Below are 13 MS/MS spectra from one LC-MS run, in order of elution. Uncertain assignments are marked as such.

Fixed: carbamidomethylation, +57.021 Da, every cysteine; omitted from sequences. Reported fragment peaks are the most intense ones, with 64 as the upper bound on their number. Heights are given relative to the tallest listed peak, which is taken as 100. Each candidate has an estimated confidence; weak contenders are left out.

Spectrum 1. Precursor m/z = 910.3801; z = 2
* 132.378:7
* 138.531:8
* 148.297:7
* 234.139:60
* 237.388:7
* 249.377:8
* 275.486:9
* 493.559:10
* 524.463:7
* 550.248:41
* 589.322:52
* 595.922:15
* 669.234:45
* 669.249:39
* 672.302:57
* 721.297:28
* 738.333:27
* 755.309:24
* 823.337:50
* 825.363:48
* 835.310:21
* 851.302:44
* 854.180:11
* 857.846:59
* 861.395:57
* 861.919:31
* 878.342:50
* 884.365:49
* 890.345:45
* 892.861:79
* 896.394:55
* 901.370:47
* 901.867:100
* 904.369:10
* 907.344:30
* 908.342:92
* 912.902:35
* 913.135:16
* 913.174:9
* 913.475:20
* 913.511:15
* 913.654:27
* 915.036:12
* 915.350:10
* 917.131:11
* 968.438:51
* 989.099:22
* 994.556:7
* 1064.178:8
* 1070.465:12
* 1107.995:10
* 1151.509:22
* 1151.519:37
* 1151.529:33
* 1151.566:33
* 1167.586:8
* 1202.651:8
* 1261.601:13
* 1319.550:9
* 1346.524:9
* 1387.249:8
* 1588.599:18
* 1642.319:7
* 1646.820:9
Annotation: {"550.248": "y5", "669.234": "b6", "721.297": "y7-NH3", "738.333": "y7", "823.337": "y16(2+)", "825.363": "y8", "835.310": "b8-H2O", "857.846": "y17-H2O(2+)", "861.395": "parent-H3PO4(2+)", "896.394": "y9", "901.370": "parent-H2O(2+)", "901.867": "parent-NH3(2+)", "907.344": "b9-NH3", "1151.519": "y12"}
Best match: SSGRNS[+79.9663]PSAASTSSNDSK
How sure: 55%
Not ruled out: S[+79.9663]SGRNSPSAASTSSNDSK, 20%; SS[+79.9663]GRNSPSAASTSSNDSK, 10%

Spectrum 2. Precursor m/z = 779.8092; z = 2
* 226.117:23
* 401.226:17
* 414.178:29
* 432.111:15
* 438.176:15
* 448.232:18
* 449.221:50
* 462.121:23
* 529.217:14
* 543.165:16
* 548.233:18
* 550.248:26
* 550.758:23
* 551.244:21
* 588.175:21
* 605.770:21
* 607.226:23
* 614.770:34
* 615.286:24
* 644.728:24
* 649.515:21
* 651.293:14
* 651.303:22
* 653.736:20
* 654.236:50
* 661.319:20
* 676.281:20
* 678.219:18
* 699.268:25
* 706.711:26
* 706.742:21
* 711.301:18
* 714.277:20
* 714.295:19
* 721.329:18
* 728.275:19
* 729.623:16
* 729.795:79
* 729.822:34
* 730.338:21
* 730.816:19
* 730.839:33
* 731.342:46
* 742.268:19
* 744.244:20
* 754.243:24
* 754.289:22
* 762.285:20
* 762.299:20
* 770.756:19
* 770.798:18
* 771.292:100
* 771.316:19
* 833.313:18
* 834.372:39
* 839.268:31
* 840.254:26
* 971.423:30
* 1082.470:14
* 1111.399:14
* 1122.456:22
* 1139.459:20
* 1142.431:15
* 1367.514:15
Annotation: {"432.111": "a3", "449.221": "y4", "550.248": "y10(2+)", "588.175": "b4", "605.770": "y11-H2O(2+)", "614.770": "y11(2+)", "706.742": "b12(2+)", "730.816": "parent-H3PO4(2+)", "770.798": "parent-H2O(2+)", "771.292": "parent-NH3(2+)", "834.372": "y8", "839.268": "b6", "971.423": "y9", "1082.470": "y10-NH3"}
Best match: S[+79.9663]YEQHNGVDGNMK
How sure: 85%
Not ruled out: SY[+79.9663]EQHNGVDGNMK, 10%

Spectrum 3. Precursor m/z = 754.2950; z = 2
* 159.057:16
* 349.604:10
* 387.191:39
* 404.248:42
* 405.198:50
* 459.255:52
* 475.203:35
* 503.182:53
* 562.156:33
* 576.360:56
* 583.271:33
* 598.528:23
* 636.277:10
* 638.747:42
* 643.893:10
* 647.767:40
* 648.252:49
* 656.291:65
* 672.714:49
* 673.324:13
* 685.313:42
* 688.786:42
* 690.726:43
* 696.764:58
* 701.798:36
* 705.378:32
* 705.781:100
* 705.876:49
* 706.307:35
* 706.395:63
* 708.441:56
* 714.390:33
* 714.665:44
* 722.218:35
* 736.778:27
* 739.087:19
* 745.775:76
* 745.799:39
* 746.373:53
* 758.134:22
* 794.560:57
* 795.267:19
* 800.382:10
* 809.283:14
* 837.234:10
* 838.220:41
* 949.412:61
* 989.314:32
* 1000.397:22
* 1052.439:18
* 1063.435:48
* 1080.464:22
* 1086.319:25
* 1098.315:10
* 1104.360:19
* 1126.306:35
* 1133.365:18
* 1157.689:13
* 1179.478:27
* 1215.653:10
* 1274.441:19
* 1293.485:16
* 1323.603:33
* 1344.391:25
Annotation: {"404.248": "y3", "705.378": "y6", "745.775": "parent-NH3(2+)", "1063.435": "y8", "1086.319": "b9-H2O", "1104.360": "b9", "1293.485": "y10"}
Best match: DVDDDY[+79.9663]ETAEKK
How sure: 90%

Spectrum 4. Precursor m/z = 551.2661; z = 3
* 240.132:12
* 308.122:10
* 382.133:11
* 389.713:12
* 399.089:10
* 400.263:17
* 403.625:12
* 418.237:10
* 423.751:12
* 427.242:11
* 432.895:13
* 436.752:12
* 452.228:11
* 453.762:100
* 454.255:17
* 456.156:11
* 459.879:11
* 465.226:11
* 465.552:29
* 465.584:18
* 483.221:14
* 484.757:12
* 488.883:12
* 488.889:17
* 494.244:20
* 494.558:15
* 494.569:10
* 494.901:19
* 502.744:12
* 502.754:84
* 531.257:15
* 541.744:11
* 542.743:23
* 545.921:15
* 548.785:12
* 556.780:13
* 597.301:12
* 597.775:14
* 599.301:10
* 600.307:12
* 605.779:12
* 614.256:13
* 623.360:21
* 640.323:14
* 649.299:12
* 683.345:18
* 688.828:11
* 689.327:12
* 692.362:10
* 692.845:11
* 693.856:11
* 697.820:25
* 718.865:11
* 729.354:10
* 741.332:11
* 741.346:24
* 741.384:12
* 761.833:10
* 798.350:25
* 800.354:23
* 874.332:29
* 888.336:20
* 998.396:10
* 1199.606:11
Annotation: {"240.132": "b3-H2O", "400.263": "y3", "465.552": "y13(3+)", "494.558": "y14(3+)", "541.744": "y10(2+)", "600.307": "y12-H3PO4(2+)", "605.779": "y11(2+)", "649.299": "y12(2+)", "688.828": "y13-H2O(2+)", "689.327": "y13-H2O(2+) iso1", "692.362": "y14-H3PO4(2+)", "697.820": "y13(2+)", "741.332": "y6", "741.346": "y14(2+)", "798.350": "y7", "1199.606": "y12-H3PO4"}
Best match: VASPSQGQVGSSS[+79.9663]PKR
How sure: 80%
Not ruled out: VASPSQGQVGSS[+79.9663]SPKR, 10%; VASPSQGQVGS[+79.9663]SSPKR, 10%

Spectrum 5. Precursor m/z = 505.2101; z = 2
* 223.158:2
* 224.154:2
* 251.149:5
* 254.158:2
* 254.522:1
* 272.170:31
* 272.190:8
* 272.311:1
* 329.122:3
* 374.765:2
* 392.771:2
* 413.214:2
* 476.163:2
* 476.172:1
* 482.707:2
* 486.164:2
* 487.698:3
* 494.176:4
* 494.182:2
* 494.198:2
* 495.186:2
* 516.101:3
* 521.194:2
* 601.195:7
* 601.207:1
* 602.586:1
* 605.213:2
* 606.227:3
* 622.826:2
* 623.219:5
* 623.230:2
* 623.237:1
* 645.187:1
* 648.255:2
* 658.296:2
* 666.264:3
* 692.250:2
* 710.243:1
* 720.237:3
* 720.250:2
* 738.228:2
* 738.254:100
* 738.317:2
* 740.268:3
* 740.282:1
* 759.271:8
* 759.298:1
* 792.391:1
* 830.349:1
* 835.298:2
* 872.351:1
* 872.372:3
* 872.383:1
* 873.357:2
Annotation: {"223.158": "a2", "251.149": "b2", "254.158": "y2-H2O", "272.170": "y2", "476.172": "b3-H2O", "486.164": "int. LY[+79.9663]E", "494.182": "b3", "605.213": "b4-H2O", "623.219": "b4", "720.237": "b5-H2O", "759.271": "y5", "835.298": "b6", "872.351": "y6"}
Best match: HLY[+79.9663]EDPR
How sure: 99%

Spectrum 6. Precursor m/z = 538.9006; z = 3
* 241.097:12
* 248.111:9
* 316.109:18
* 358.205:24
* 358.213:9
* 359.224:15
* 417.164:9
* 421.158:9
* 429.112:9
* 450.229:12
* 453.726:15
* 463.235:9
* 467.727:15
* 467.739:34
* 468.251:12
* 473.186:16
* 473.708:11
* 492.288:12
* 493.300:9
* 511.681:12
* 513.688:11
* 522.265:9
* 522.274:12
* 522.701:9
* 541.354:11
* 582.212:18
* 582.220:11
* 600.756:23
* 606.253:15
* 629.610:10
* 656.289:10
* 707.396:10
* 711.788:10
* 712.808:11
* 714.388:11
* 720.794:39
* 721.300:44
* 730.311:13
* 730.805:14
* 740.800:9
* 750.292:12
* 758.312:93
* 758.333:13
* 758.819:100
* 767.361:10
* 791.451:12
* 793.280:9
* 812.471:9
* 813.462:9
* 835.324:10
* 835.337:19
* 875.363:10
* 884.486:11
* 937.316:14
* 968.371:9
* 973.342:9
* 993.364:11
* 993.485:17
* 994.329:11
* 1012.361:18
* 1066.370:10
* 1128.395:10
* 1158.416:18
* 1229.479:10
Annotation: {"358.205": "y3", "600.756": "y9(2+)", "720.794": "y11-H2O(2+)", "721.300": "y11-NH3(2+)", "758.312": "y12(2+)", "758.819": "y12(2+) iso1", "835.337": "y6"}
Best match: VGEEEHVY[+79.9663]SFPNK
How sure: 85%
Not ruled out: something unlisted, 15%

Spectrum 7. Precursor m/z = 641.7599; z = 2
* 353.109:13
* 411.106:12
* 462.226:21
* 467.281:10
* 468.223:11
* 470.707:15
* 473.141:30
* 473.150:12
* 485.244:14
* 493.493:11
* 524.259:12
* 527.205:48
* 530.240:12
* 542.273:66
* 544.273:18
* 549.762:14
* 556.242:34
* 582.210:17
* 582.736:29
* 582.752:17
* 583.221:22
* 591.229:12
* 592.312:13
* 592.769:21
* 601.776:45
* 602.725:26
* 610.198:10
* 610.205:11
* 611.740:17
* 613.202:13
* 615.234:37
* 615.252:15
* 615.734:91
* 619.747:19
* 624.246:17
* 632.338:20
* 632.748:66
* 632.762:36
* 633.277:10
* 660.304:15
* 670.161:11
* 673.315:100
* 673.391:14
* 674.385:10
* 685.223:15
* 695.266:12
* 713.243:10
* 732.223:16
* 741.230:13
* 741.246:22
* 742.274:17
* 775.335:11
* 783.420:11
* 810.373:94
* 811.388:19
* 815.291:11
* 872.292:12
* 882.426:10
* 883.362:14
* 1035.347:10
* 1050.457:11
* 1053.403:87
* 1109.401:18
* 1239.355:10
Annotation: {"468.223": "y3-NH3", "473.141": "b3", "485.244": "y3", "524.259": "y4-H2O", "527.205": "y7(2+)", "542.273": "y4", "582.210": "a4", "591.229": "y8(2+)", "592.769": "parent-H3PO4(2+)", "610.205": "b4", "632.748": "parent-H2O(2+)", "673.315": "y5", "741.246": "b5", "810.373": "y6", "1053.403": "y7"}
Best match: TQY[+79.9663]HMGYFR
How sure: 99%

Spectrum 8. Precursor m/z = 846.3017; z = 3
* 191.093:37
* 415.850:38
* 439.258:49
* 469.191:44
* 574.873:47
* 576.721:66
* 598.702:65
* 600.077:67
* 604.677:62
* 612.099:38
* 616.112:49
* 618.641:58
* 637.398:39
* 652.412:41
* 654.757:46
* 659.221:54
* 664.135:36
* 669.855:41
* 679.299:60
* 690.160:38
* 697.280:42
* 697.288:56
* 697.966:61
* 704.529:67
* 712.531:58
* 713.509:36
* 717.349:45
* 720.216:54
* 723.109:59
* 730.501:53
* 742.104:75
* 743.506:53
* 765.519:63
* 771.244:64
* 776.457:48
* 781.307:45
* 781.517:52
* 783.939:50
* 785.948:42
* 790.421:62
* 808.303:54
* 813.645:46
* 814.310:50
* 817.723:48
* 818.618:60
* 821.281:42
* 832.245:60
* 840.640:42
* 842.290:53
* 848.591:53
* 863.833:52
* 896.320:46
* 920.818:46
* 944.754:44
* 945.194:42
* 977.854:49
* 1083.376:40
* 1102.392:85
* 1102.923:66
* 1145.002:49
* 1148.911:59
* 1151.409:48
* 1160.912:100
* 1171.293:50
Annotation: {"697.288": "b6", "813.645": "parent-H3PO4(3+)", "840.640": "parent-NH3(3+)", "920.818": "y17(2+)", "1102.392": "y20(2+)", "1151.409": "y21-NH3(2+)"}
Best match: SMDSYLNQSY[+79.9663]GMDNHS[+79.9663]GGGGGSR
How sure: 20%
Not ruled out: SMDSYLNQSYGMDNHS[+79.9663]GGGGGS[+79.9663]R, 10%; SMDSY[+79.9663]LNQSY[+79.9663]GMDNHSGGGGGSR, 5%; something unlisted, 65%

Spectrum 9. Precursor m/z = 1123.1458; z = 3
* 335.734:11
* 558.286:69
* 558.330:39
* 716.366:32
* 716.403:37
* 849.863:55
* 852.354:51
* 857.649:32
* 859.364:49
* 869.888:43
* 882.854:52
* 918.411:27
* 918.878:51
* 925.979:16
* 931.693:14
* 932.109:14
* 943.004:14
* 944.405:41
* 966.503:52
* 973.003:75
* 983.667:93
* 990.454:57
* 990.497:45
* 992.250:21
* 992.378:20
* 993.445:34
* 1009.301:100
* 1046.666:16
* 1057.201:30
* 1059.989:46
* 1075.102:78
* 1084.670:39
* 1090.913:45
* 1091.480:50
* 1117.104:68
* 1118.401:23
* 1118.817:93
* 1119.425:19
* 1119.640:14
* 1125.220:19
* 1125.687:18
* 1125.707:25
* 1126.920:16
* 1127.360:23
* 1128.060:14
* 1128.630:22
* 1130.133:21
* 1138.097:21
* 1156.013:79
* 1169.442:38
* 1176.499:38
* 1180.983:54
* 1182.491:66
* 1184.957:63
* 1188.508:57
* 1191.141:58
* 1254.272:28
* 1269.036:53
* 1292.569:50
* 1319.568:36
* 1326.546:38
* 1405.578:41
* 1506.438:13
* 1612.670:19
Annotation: {"558.286": "y5", "716.366": "y7", "918.411": "y9", "944.405": "b8", "993.445": "y20-H3PO4(2+)", "1180.983": "b21-H2O(2+)", "1269.036": "b23(2+)", "1319.568": "y25(2+)", "1326.546": "b24(2+)", "1405.578": "b26(2+)"}
Best match: REESPMDVDQPS[+79.9663]PSAQDTQSIASDGTPQGEK
How sure: 40%
Not ruled out: REESPMDVDQPSPSAQDTQS[+79.9663]IASDGTPQGEK, 10%; REESPMDVDQPSPS[+79.9663]AQDTQSIASDGTPQGEK, 5%; something unlisted, 45%

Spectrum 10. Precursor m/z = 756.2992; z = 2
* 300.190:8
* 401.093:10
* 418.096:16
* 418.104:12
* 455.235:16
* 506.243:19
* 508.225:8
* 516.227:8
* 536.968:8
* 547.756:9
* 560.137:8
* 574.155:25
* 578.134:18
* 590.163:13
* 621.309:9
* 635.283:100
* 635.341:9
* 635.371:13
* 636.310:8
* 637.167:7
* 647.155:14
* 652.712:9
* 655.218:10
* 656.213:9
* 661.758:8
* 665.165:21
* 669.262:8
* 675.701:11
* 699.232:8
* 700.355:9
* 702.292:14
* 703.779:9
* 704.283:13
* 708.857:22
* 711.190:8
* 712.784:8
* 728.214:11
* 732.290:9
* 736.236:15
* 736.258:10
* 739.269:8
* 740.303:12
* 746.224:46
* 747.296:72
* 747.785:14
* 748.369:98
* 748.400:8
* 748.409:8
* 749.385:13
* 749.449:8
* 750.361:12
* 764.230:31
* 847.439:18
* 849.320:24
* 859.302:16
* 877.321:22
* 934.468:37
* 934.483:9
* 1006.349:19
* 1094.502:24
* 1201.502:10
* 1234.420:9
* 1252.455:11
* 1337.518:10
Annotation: {"418.104": "b3", "506.243": "y4", "547.756": "y9(2+)", "578.134": "b4", "635.283": "y5", "637.167": "a5", "647.155": "b5-H2O", "665.165": "b5", "669.262": "y10(2+)", "703.779": "y11-H2O(2+)", "704.283": "y11-NH3(2+)", "712.784": "y11(2+)", "736.236": "a6", "746.224": "b6-H2O", "747.296": "parent-H2O(2+)", "747.785": "parent-NH3(2+)", "748.369": "y6", "764.230": "b6", "847.439": "y7", "849.320": "a7", "859.302": "b7-H2O", "877.321": "b7", "934.468": "y8", "1006.349": "b8", "1094.502": "y9", "1234.420": "b10-NH3", "1337.518": "y10"}
Best match: SSY[+79.9663]CSVIENMNK
How sure: 99%

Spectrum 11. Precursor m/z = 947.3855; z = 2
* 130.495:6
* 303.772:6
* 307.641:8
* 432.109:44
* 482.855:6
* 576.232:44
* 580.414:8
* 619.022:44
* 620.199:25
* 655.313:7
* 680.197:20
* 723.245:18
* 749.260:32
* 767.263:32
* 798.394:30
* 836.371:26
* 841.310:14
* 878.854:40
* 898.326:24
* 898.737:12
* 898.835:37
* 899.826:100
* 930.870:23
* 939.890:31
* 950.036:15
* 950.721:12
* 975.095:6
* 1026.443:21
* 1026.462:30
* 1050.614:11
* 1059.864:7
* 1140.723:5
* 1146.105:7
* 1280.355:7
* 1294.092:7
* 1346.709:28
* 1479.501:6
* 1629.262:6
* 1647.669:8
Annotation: {"432.109": "b3", "620.199": "b5", "749.260": "b6-H2O", "767.263": "b6", "1026.443": "y8"}
Best match: TY[+79.9663]STSFTPMY[+79.9663]HAVTK
How sure: 55%
Not ruled out: TY[+79.9663]STSFTPMYHAVT[+79.9663]K, 10%; T[+79.9663]YSTSFTPMY[+79.9663]HAVTK, 10%; something unlisted, 25%

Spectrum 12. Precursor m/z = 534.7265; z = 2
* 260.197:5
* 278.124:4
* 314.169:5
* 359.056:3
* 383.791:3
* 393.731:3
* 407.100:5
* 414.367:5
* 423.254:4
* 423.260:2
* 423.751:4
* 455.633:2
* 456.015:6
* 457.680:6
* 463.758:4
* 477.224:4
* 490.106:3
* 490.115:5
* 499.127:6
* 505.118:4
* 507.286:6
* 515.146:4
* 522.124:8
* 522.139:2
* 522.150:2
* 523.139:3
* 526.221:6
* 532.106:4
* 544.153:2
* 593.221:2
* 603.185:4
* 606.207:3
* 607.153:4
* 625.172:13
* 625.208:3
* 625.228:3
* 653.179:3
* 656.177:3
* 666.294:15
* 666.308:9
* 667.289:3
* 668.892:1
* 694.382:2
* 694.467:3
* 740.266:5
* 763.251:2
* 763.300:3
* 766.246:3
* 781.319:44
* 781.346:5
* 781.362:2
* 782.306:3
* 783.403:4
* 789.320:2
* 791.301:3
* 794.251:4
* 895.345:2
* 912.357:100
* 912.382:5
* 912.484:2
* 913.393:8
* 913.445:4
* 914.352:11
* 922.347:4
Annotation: {"260.197": "y2", "407.100": "int. Y[+79.9663]Y", "423.260": "y3", "490.106": "int. MDY[+79.9663]", "522.124": "int. DY[+79.9663]Y", "526.221": "parent-NH3(2+)", "666.294": "y4", "763.300": "y5-H2O", "781.319": "y5", "912.357": "y6", "922.347": "b7"}
Best match: GVMDY[+79.9663]YLK
How sure: 90%
Not ruled out: GVMDYY[+79.9663]LK, 5%

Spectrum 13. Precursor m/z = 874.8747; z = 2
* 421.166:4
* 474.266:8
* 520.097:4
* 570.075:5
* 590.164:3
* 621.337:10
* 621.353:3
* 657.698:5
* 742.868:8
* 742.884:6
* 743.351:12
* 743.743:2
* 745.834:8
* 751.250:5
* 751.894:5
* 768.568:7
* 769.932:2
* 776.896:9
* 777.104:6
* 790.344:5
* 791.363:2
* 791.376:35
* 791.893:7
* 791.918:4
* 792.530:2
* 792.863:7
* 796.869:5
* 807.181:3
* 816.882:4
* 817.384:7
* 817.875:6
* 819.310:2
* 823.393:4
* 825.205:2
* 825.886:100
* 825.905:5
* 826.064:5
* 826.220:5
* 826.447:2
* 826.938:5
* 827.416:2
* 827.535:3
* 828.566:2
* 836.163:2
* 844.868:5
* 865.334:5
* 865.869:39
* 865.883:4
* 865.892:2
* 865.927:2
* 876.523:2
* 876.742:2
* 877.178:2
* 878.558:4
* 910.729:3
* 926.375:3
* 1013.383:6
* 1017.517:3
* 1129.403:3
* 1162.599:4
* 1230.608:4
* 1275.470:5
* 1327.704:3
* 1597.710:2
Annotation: {"421.166": "b3", "474.266": "y4", "621.337": "y5", "791.376": "y13(2+)", "823.393": "y7", "825.886": "parent-H3PO4(2+)", "865.869": "parent-H2O(2+)", "1013.383": "b8", "1230.608": "y11-H3PO4", "1275.470": "b10"}
Best match: S[+79.9663]PRS[+79.9663]PQLSDFGLER
How sure: 80%
Not ruled out: S[+79.9663]PRSPQLS[+79.9663]DFGLER, 5%

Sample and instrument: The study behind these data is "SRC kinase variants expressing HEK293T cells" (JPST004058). Sample organism: Homo sapiens. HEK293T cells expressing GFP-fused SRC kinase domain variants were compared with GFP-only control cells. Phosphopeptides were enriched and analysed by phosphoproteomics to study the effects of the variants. Conditions of this sample: strain: HEK293T; material: cell lysate; extract: TiO2 phosphopeptide enrichment. Protein digestion was performed with trypsin.